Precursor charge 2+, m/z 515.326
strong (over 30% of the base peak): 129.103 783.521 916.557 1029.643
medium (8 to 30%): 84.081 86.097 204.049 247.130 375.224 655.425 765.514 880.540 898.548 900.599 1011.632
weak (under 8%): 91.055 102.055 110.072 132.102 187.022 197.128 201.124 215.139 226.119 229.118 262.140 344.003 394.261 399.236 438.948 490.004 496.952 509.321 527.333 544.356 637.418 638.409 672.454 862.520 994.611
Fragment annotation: {"y1+": 132.102, "y2+": 247.130, "y3+": 375.224, "y6++": 394.261, "y7+": 900.599, "b3+": 399.236, "b4+": 527.333, "b5+": 655.425, "b6+": 783.521, "b7+": 898.548, "y2-H2O+": 229.118, "b4-H2O+": 509.321, "b5-H2O+": 637.418, "b6-H2O+": 765.514, "b7-H2O+": 880.540, "a1+": 102.055, "a2+": 215.139, "parent+": 1029.643, "Imm-K-NH3": 84.081, "Imm-L/I": 86.097}
Hits: {"EIRKKKDL": "confident, 99%"}
Modified residues: none
Backbone bonds with an ion: 7 of 7
Organism: Homo sapiens
Neutral mass: 1028.637 Da

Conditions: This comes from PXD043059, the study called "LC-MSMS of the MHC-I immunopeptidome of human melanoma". The sample was obtained from Homo sapiens. Recorded for this sample: extract: MHC class I immunoprecipitated peptides. Digestion: none; peptides measured without protease treatment. The experiment used orbitrap as its mass spectrometer.